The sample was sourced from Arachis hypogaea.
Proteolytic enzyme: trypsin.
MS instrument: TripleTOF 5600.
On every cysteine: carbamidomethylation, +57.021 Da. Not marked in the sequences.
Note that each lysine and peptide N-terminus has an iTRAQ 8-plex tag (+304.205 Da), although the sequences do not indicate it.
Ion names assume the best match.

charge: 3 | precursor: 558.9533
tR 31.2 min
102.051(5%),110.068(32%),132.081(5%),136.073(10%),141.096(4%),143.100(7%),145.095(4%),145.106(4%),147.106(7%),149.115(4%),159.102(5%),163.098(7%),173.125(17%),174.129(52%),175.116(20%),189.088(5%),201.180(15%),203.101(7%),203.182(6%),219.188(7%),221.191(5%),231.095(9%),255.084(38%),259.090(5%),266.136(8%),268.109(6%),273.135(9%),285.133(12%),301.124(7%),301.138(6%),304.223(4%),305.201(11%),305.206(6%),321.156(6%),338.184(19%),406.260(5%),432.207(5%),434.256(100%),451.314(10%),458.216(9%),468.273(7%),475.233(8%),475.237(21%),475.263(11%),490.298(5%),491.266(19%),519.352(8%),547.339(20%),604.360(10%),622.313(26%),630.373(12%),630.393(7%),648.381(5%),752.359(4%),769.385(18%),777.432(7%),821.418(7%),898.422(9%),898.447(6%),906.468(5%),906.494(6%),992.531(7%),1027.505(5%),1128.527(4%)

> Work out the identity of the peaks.
136.073  imm Y
175.116  y_1
285.133  int(FH)
321.156  y_2-NH3
338.184  y_2
406.260  a_1
432.207  int(FFH)
434.256  b_1
458.216  y_3-NH3
475.237  y_3
519.352  a_2
547.339  b_2
622.313  y_4
630.373  b_3-H2O
648.381  b_3
752.359  y_5-NH3
769.385  y_5
777.432  b_4
898.422  y_6
906.468  b_5
1128.527  y_8

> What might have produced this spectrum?
EITEEFFHYR
P(correct): 99%
Alternative assignments: none in contention

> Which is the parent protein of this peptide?
FAD-binding PCMH-type domain-containing protein (Ahy_A02g007784, A0A445EDF0), residues 519 to 528 (other genes whose proteins hold it: 1).

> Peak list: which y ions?
y1, y2, y3, y4, y5, y6 and y8.